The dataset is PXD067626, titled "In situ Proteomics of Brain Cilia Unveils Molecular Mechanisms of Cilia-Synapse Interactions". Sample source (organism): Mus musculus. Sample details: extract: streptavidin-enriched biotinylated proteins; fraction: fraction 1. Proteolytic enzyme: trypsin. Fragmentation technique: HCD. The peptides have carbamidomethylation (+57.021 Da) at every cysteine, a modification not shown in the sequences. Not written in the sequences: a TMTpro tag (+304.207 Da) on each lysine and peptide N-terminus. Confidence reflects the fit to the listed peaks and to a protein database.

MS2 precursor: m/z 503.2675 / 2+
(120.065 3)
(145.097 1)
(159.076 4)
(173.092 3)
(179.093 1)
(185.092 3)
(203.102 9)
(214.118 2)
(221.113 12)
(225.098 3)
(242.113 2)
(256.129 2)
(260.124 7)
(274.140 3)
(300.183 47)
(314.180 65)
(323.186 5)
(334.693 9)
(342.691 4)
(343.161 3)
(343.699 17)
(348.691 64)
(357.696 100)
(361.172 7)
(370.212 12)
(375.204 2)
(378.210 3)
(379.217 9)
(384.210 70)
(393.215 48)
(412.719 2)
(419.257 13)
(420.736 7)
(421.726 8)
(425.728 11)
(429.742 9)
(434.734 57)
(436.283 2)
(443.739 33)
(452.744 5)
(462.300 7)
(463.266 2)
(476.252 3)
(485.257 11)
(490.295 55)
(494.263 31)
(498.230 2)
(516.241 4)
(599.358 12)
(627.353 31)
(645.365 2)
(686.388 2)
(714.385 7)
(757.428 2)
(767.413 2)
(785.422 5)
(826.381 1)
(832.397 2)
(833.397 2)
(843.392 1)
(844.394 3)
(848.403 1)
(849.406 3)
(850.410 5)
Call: NAHSATT
ID confidence: 0.98
Not ruled out: none
PTMs: only the fixed ones
Theoretical neutral mass: 1004.5212 Da
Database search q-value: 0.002
Protein: Streptavidin (P22629)
Observed mass: 1004.520 Da
Termini: one end was not made by the enzyme
Identified fragments:
| m/z | ion |
|---|---|
| 120.065 | y1 |
| 145.097 | int AT-28 |
| 159.076 | int SA |
| 173.092 | int AT |
| 203.102 | y2-18 |
| 221.113 | y2 |
| 225.098 | int HS |
| 242.113 | int SAT-18 |
| 260.124 | int SAT |
| 274.140 | y3-18 |
| 348.691 | b4-18^2 |
| 357.696 | b4^2 |
| 361.172 | y4-18 |
| 384.210 | b5-18^2 |
| 393.215 | b5^2 |
| 419.257 | b1 |
| 434.734 | b6-18^2 |
| 443.739 | b6^2 |
| 462.300 | a2 |
| 490.295 | b2 |
| 494.263 | precursor-18^2 |
| 498.230 | y5-18 |
| 516.241 | y5 |
| 599.358 | a3 |
| 627.353 | b3 |
| 686.388 | a4 |
| 714.385 | b4 |
| 757.428 | a5 |
| 767.413 | b5-18 |
| 785.422 | b5 |